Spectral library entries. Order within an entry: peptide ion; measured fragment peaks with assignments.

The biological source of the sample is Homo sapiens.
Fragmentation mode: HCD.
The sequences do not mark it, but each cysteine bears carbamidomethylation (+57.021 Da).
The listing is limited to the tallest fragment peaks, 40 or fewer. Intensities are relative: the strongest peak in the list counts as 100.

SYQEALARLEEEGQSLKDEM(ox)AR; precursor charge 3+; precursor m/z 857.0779
129.102 (12)
136.076 (12) imm(Y)
175.119 (21) y1+
223.107 (100) a2+
251.102 (25) b2+
258.108 (13) internal-QE
327.165 (11)
379.161 (17) b3+
440.248 (13)
458.233 (12) y4-CH4SO+
508.204 (11) b4+
522.234 (13) y4+
573.260 (14) y5-CH4SO+
575.780 (10) y10++
637.259 (20) y5+
701.357 (18) y6-CH4SO+
765.355 (22) y6+
773.710 (11) y20+++
835.745 (30) precursor-CH4SO+++
851.405 (12) precursor-NH3+++
878.437 (10) y7+
901.472 (19) y8-CH4SO+
907.454 (10)
963.996 (11) y17-CH4SO++
965.470 (17) y8+
995.998 (12) y17++
999.514 (24) y18-CH4SO++
1031.514 (17) y18++
1055.526 (10)
1064.035 (31) y19-CH4SO++
1096.033 (27) y19++
1119.553 (17)
1128.064 (33) y20-CH4SO++
1141.562 (72)
1151.553 (16) y20-NH3++
1160.064 (26) y20++
1161.587 (11) b10+
1290.634 (11) b11+
1419.675 (11) b12+
1476.700 (10) b13+
Confidence in the match: very strong